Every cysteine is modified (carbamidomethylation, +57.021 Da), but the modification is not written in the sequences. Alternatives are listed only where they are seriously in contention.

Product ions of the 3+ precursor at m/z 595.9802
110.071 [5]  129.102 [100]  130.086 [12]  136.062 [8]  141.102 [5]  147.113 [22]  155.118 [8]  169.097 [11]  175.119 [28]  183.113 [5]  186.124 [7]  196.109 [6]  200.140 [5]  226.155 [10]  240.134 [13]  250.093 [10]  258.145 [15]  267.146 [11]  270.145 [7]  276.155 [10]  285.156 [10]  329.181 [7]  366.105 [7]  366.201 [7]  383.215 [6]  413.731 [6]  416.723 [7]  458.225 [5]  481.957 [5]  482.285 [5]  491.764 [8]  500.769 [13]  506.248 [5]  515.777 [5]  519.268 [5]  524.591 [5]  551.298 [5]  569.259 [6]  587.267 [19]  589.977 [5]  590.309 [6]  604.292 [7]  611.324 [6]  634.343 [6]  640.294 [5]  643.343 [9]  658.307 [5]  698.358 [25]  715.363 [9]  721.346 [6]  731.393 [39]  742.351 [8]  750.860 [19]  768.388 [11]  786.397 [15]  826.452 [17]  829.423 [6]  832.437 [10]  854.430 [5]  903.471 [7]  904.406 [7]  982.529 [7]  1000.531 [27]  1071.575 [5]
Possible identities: {"KAEEEKAPATPKTEEK": "99%"}
PTMs: none; Chemical formula: C76H128N20O29; Precursor mass error: +1.8 ppm; Share of listed intensity explained: 64%; Observed mass: 1784.919 Da
Matched peaks: 129.102: y1-18 | 130.086: y1-17 | 141.102: AP-28 internal | 147.113: y1 | 169.097: AP internal | 183.113: b2-17 | 200.140: b2 | 226.155: PK internal | 240.134: APA internal | 258.145: y2-18 | 270.145: PAT internal | 276.155: y2 | 329.181: b3 | 366.201: y6^2+ | 416.723: y7^2+ | 458.225: b4 | 491.764: y9-18^2+ | 500.769: y9^2+ | 506.248: y4 | 519.268: b10-18^2+ | 569.259: b5-18 | 587.267: b5 | 589.977: precursor-18^3+ | 590.309: precursor-17^3+ | 634.343: y5 | 715.363: b6 | 731.393: y6 | 768.388: b7-18 | 786.397: b7 | 829.423: y15^2+ | 832.437: y7 | 903.471: y8 | 982.529: y9-18 | 1000.531: y9 | 1071.575: y10

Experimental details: Source species: Homo sapiens. Sample conditions: clinical group: histologically normal; time: adult; material: frontal cortex; extract: basic reversed-phase peptide fractionation; method: basic reversed-phase fractionation, LTQ Orbitrap Elite; fraction: 01. The enzyme used for digestion was trypsin. The method of fragmentation was HCD.